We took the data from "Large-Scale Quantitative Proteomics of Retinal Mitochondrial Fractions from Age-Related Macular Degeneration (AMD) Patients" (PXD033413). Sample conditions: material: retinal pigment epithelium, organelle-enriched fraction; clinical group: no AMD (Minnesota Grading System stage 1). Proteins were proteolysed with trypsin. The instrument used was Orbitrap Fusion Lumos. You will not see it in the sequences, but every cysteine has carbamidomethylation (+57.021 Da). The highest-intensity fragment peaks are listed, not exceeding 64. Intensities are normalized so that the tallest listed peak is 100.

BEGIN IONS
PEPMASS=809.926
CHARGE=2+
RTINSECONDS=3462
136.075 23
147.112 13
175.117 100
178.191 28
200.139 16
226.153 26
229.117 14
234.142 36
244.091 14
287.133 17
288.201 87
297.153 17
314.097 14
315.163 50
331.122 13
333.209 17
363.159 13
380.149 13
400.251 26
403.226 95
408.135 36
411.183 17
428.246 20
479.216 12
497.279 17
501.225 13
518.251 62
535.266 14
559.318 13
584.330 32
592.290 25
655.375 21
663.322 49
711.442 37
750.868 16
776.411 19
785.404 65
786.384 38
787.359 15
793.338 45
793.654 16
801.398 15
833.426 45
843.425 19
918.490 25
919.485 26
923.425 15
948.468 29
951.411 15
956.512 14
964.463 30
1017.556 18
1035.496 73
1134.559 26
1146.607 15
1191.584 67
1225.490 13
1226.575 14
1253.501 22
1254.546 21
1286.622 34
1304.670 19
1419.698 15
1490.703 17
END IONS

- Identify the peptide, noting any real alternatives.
  KADIGVAMGIAGSDVSK
Certainty: very strong

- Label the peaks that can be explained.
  [(147.112, "y1"), (200.139, "b2"), (234.142, "y2"), (297.153, "b3-H2O"), (315.163, "b3"), (331.122, "int AGSD"), (333.209, "y3"), (400.251, "a4"), (428.246, "b4"), (518.251, "y11²⁺"), (535.266, "y5"), (584.330, "b6"), (592.290, "y6"), (655.375, "b7"), (663.322, "y7"), (776.411, "y8"), (801.398, "prec-NH3²⁺"), (833.426, "y9"), (843.425, "b9"), (956.512, "b10"), (964.463, "y10"), (1035.496, "y11"), (1134.559, "y12"), (1191.584, "y13"), (1286.622, "b14"), (1304.670, "y14"), (1419.698, "y15")]

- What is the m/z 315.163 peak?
  Peak m/z 315.163 -> b3: the first 3 residues (KAD), charge 1+.

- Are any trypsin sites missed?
  Yes; the enzyme missed 1, after K1.

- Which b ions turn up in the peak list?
  b2, b3, b4, b6, b7, b9, b10 and b14.

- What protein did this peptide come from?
  Sodium/potassium-transporting ATPase subunit alpha-1 (ATP1A1, P05023), residues 727 to 743; the same sequence is also encoded elsewhere (other genes: 1).